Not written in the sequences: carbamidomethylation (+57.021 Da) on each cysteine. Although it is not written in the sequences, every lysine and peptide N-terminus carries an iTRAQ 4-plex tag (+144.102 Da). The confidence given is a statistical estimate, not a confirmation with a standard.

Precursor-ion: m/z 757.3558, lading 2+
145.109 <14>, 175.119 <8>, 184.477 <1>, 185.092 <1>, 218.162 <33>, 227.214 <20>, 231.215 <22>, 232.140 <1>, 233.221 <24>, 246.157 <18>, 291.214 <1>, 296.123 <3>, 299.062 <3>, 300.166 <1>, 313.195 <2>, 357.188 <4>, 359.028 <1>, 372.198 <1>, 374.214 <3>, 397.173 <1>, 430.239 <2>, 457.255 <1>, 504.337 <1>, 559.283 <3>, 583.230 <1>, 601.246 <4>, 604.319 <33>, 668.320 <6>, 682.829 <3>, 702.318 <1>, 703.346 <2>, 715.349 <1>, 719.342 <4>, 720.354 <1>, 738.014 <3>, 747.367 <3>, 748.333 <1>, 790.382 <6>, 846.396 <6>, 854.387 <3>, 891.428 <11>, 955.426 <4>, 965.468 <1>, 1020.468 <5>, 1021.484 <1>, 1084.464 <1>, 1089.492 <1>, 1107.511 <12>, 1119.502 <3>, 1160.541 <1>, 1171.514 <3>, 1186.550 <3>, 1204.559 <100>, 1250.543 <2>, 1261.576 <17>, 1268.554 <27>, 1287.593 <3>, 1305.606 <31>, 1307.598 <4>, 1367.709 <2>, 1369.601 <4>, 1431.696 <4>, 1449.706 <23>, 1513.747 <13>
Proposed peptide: TPSETADFM(+15.99)QAR (firm, 99%)
Formula: C60[13C]3H100N17[15N]O23S; Monoisotopic mass: 1512.7000 Da; Protein: Glycine--tRNA ligase beta subunit (glyS, Q5F4Y7)
Peak identities: 1204.56 y11-CH4SO, 218.16 a1, 604.32 y5-CH4SO, 1268.55 b10, 246.16 b1, 145.11 cleaved tag, 1107.51 y10-CH4SO, 891.43 y8-CH4SO, 175.12 y1, 790.38 y7-CH4SO, 668.32 y5, 846.40 b7, 1020.47 y9-CH4SO, 719.34 y6-CH4SO, 357.19 y3-NH3, 601.25 int PSETAD, 955.43 y8, 1171.51 y10, 374.21 y3, 559.28 b4, 854.39 y7, 430.24 b3, 1250.54 b10-H2O, 1084.46 y9

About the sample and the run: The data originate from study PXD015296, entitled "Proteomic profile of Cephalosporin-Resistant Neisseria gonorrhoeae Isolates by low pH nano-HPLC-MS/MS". Organism: Neisseria gonorrhoeae. The study compares the whole-cell proteomes of three extended-spectrum cephalosporin-resistant Neisseria gonorrhoeae clinical isolates with the susceptible reference strain ATCC 49226 to explore resistance mechanisms. All four strains were labelled with iTRAQ 4plex, mixed, and fractionated by high-pH reversed-phase chromatography before low-pH nano-LC-MS/MS. Recorded for this sample: material: cells; medium: GC agar; time: 20 h growth; extract: whole-cell lysate, tryptic peptides; itraq channels: reference strain ATCC 49226 (114) and three cephalosporin-resistant clinical isolates (115, 116, 117). The proteins underwent trypsin digestion. Note that the instrument was Q Exactive.